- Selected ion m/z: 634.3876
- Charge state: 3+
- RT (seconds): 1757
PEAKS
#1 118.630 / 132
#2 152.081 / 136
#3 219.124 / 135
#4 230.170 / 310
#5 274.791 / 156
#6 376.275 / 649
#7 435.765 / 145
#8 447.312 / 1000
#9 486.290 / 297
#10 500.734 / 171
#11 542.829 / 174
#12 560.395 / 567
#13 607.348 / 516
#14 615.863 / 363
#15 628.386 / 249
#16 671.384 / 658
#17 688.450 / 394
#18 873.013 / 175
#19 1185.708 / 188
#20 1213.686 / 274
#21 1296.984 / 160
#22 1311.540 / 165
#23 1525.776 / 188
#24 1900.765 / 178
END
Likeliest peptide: [TMT6plex]-IRLEETIEQLAK[TMT6plex]
Conf.: 50%
Lower-ranked matches: [TMT6plex]-IRLEETLEQLAK[TMT6plex], 50%
Precursor neutral mass: 1900.141 Da
Labelled peaks (top candidate):
376.275: y1
447.312: y2
560.395: y3
688.450: y4
435.765: b5²⁺
486.290: b6²⁺
542.829: b7²⁺
1213.686: b8
607.348: b8²⁺
671.384: b9²⁺
1185.708: a8
628.386: precursor-H2O³⁺
230.170: whole tag

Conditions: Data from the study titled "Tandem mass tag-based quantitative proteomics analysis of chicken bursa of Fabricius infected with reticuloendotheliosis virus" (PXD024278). The sample derives from Gallus gallus. enzyme=trypsin. Spectra were acquired by HCD fragmentation; the instrument was Q Exactive Plus.